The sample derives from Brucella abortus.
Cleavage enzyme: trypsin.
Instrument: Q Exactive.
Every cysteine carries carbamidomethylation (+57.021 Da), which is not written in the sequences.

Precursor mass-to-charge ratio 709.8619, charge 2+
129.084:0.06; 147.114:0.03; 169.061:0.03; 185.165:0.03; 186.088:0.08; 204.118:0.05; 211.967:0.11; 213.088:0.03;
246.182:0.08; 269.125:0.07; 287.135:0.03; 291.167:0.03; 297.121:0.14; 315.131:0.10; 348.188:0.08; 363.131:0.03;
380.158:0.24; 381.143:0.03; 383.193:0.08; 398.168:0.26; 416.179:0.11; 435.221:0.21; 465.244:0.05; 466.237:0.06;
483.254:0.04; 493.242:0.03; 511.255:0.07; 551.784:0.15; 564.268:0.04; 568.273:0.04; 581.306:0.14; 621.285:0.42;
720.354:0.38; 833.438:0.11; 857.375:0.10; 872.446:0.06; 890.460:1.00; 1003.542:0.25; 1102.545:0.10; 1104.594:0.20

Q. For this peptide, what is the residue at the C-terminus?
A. Lysine (K).

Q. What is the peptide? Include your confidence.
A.
1. EGQTIGIVGESGSGK (99%)

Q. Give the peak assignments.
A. 147.114: y1+, 169.061: b2-H2O+, 186.088: int. GQ, 287.135: a3+, 291.167: y3+, 297.121: b3-H2O+, 315.131: b3+, 348.188: y4+, 398.168: b4-H2O+, 416.179: b4+, 435.221: y5+, 511.255: b5-H2O+, 564.268: y6+, 568.273: b6-H2O+, 621.285: y7+, 720.354: y8+, 833.438: y9+, 872.446: y10-H2O+, 890.460: y10+, 1003.542: y11+, 1104.594: y12+